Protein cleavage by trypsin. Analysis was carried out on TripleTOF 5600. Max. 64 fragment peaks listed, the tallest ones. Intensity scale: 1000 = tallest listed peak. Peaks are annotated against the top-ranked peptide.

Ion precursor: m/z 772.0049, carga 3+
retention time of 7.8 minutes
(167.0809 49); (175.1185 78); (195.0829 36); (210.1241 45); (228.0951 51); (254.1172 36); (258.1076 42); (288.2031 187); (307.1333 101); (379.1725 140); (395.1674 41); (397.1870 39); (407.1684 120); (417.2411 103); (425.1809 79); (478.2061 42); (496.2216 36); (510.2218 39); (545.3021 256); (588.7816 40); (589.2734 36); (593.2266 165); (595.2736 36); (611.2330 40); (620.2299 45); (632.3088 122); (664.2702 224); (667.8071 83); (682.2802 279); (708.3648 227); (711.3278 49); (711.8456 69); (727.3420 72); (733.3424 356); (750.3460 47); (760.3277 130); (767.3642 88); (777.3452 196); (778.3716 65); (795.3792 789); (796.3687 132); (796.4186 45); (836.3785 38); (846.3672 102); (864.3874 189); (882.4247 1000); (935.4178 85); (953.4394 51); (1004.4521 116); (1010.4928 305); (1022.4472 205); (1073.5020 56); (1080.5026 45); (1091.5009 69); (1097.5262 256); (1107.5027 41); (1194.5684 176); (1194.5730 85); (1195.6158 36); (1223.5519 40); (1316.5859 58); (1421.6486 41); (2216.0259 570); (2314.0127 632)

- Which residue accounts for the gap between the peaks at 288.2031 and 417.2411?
  The gap comes to 129.0380. The residue that fits is glutamate (E), residue mass 129.0426.

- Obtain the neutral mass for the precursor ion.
  Multiplying (m/z − 1.00728) by 3 gives a neutral mass of 2312.993 Da.

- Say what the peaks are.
  175.1185  y1
258.1076  internal-QE
288.2031  y2
395.1674  internal-HADA
407.1684  b4-18
417.2411  y3
425.1809  b4
478.2061  b5-18
496.2216  b5
545.3021  y4
588.7816  y10-18^2
589.2734  y10-17^2
593.2266  b6-18
611.2330  b6
632.3088  y11-98^2
664.2702  b7-18
667.8071  b14-98^2
682.2802  b7
708.3648  y5
711.3278  b15-98^2
760.3277  y13^2
777.3452  b8-18
778.3716  y6-17
836.3785  b17-98^2
864.3874  b9-18
882.4247  y7
935.4178  b10-18
953.4394  b10
1010.4928  y8
1022.4472  b11-98
1080.5026  y9-17
1097.5262  y9
1194.5730  y10
1421.6486  b15-98
2314.0127  precursor

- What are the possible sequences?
  * ETGHADAISAS(ph)PSQSSYQELR	confident

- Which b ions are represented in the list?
  b4, b5, b6, b7 and b10.

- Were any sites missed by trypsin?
  No site was missed.